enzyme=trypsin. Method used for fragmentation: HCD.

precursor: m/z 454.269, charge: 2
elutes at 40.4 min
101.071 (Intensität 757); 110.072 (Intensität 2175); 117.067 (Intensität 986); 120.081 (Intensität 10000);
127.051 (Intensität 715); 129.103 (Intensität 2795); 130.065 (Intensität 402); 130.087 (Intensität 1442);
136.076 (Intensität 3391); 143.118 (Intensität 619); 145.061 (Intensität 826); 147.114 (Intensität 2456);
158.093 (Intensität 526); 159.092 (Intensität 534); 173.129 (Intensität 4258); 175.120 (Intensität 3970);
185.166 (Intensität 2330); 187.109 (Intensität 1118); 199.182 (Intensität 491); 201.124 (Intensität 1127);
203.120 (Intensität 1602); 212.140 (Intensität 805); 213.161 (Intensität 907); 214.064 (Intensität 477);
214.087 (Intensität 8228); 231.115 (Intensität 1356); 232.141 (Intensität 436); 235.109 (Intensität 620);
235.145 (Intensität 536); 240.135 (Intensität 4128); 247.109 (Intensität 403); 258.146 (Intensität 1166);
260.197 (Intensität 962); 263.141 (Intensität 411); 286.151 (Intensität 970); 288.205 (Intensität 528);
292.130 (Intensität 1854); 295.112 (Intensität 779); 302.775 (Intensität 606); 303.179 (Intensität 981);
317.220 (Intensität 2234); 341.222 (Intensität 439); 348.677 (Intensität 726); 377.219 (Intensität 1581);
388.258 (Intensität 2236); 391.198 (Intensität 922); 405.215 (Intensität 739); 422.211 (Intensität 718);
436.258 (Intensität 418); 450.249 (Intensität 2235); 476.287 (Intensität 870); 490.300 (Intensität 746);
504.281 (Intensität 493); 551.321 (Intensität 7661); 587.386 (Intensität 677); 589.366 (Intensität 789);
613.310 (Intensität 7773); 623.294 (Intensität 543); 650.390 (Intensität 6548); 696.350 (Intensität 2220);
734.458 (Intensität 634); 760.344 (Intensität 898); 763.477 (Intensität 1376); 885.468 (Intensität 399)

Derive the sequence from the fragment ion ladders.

Precursor at m/z 454.269 and 2+, hence neutral mass 906.523 Da.

The y-ion series, read from the C-terminus, with a start of 19.018 (water plus a proton):
y1 147.114: +128.096 = K
y2 260.197: +113.083 = L/I
y3 317.220: +57.023 = G
y4 388.258: +71.038 = A
y5 551.321: +163.063 = Y
y6 650.390: +99.069 = V
y7 763.477: +113.087 = L/I
The last y ion falls 144.05 short of MH+, which corresponds to a gap consistent with G + S

The b ladder begins at 1.007 (a proton) and is read from the N-terminus:
b2 145.061: +144.054 = a gap consistent with G + S
b3 258.146: +113.085 = L/I

Partial sequence: [144.054 Da]LVYAGLK. Mass does not tell L from I, so L stands for either.

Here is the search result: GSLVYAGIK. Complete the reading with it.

144.054 Da is GS, whose residues add up to 144.053.
The whole peptide comes to 906.517 Da, against 906.523 measured.

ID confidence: 99%
Ions assigned:
117.067 a2
127.051 b2-H2O
129.103 y1-H2O
130.087 y1-NH3
136.076 Y immonium
145.061 b2
147.114 y1
240.135 b3-H2O
258.146 b3
260.197 y2
292.130 int YAG
317.220 y3
388.258 y4
391.198 int VYAG
405.215 int YAGI
551.321 y5
650.390 y6
763.477 y7